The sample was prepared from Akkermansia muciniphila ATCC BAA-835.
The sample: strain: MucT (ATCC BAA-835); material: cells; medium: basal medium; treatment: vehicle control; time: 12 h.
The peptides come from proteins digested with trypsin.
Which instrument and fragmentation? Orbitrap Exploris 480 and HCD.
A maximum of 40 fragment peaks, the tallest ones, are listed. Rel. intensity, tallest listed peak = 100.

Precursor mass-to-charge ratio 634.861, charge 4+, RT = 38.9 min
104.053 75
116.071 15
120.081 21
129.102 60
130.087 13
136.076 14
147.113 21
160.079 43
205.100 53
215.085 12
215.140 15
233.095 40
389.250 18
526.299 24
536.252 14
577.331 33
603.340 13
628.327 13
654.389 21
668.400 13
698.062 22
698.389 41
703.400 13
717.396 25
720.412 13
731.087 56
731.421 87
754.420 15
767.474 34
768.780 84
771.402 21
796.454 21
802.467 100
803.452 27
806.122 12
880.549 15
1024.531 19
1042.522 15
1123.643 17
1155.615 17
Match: MTIVVREKEDVLDQIIKHLEK - almost certain
Modifications: none; Matched intensity: 71%; Cleavages seen: 12 of 20; Source protein: Acetolactate synthase small subunit (Amuc_0809, B2UQA7); Protein positions: 47-67; Species: Akkermansia muciniphila; Neutral mass: 2535.415 Da; Residues the ladder does not order: V5-D10, V11-L12, D13-Q14, H18-L19
Annotated peaks: 104.053: M immonium, 129.102: y_1-H2O, 130.087: y_1-NH3, 147.113: y_1, 205.100: a_2, 215.085: b_2-H2O, 215.140: int. TI, 233.095: b_2, 526.299: y_4, 654.389: y_5, 668.400: y_11 2+, 698.062: y_17 3+, 698.389: b_12-H2O 2+, 717.396: y_12-NH3 2+, 731.087: y_18 3+, 731.421: y_18 3+ isotope, 754.420: b_19 3+, 767.474: y_6, 768.780: y_19 3+, 802.467: y_20 3+, 880.549: y_7, 1123.643: y_9